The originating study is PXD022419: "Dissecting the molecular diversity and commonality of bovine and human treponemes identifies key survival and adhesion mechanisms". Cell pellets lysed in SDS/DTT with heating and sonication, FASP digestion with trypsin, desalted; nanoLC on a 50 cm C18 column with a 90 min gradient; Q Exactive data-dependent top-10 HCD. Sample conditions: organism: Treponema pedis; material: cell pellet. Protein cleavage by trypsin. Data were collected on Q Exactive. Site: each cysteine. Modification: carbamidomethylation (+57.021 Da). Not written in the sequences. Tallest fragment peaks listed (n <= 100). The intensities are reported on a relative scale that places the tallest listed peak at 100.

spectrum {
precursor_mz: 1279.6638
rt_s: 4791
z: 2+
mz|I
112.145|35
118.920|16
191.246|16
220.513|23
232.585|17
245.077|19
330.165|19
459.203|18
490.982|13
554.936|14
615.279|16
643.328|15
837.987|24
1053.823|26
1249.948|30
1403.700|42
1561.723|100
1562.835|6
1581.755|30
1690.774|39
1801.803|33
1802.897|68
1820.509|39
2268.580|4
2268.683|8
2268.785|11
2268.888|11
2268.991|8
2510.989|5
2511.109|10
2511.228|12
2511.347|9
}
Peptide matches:
1) LTDEIALLQSAGIVEYLNNYYR	90%
Explained intensity: 24% | Cleavages seen: 6 of 21 | Protein: Uncharacterized protein (TPE_0893, S6A885) | Residues: 237-258 | Observed mass: 2557.313 Da
Interpreted peaks: 1802.90 = y15, 1403.70 = y11, 330.17 = b3, 459.20 = b4, 615.28 = y4, 643.33 = b6